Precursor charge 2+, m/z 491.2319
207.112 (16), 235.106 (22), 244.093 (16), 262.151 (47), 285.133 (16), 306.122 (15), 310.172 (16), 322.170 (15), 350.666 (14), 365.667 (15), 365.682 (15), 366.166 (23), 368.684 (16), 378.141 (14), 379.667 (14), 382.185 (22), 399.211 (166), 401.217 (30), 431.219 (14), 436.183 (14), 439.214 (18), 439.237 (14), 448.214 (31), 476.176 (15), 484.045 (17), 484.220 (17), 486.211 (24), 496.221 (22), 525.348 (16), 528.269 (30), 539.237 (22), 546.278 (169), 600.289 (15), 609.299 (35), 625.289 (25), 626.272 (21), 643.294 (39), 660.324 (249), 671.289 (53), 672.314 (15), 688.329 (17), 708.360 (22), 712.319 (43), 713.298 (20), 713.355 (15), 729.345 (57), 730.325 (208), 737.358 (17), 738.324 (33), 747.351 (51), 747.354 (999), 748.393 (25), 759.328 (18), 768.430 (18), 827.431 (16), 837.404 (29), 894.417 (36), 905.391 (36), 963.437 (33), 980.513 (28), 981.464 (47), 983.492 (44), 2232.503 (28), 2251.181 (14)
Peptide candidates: {"SFSNFHSR": "very high, 99%"}
Modifications: none | Precursor error: +2.9 ppm | Cleavages seen: 6 of 7 | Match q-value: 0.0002 | Observed mass: 980.449 Da | Stretches of unproven order: S7-R8
Ion assignments:
207.112 16 a2
235.106 22 b2
244.093 16 none
262.151 47 y2
285.133 16 int(FH)
306.122 15 none
310.172 16 none
322.170 15 none
350.666 14 none
365.667 15 y6-NH3^2
365.682 15 none
366.166 23 none
368.684 16 none
378.141 14 none
379.667 14 none
382.185 22 y3-NH3
399.211 166 y3
401.217 30 none
431.219 14 none
436.183 14 b4
439.214 18 none
439.237 14 none
448.214 31 none
476.176 15 none
484.045 17 none
484.220 17 none
486.211 24 int(SNFH)
496.221 22 int(FSNF)
525.348 16 none
528.269 30 y4-H2O
539.237 22 none
546.278 169 y4
600.289 15 none
609.299 35 none
625.289 25 none
626.272 21 none
643.294 39 y5-NH3
660.324 249 y5
671.289 53 none
672.314 15 none
688.329 17 none
708.360 22 none
712.319 43 none
713.298 20 none
713.355 15 none
729.345 57 y6-H2O
730.325 208 y6-NH3
737.358 17 none
738.324 33 none
747.351 51 none
747.354 999 y6
748.393 25 none
759.328 18 none
768.430 18 none
827.431 16 none
837.404 29 none
894.417 36 y7
905.391 36 none
963.437 33 none
980.513 28 none
981.464 47 none
983.492 44 none
2232.503 28 none
2251.181 14 none

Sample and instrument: The analysed material came from Adineta vaga. Sample conditions: material: whole animal soluble protein extract. Proteolytic enzyme: trypsin. Mass spectrometer used: timsTOF Pro.